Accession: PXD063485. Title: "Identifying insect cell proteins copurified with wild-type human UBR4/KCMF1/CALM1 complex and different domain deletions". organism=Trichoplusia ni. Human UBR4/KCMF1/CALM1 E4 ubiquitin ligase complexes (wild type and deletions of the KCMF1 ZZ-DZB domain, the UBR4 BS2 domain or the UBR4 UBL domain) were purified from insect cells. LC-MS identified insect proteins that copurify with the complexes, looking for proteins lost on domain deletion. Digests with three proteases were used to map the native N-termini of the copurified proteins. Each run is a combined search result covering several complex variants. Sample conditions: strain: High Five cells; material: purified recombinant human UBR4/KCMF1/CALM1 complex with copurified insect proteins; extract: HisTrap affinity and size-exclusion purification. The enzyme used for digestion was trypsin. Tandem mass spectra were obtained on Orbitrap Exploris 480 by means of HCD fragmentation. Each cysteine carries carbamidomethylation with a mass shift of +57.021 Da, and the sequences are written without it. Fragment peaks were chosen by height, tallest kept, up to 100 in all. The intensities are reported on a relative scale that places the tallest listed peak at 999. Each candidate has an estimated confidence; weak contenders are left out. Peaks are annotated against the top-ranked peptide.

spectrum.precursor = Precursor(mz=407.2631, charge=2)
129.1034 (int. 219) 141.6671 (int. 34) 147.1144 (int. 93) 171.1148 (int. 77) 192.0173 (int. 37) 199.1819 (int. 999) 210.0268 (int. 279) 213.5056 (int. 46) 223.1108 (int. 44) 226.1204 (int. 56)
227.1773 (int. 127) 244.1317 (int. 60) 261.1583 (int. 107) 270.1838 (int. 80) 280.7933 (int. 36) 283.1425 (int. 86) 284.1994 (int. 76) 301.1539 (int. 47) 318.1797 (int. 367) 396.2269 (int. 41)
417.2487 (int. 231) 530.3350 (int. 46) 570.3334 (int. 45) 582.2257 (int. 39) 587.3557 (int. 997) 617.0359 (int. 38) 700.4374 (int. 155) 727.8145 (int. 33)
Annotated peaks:
129.10: y_1-H2O
147.11: y_1
171.11: internal-IG
199.18: a_2
227.18: b_2
244.13: y_2-NH3
261.16: y_2
270.18: internal-GLV
284.20: b_3
301.15: y_3-NH3
318.18: y_3
417.25: y_4
530.34: y_5
570.33: y_6-NH3
587.36: y_6
700.44: y_7
Best candidate: LIGLVGNK [99%]
Modified residues: none
Cleavages seen: 7 of 7
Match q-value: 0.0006
Protein: Proteasome subunit alpha type (LOC113499985, A0A7E5W881)
Position in protein: 108-115
Taxon: Trichoplusia ni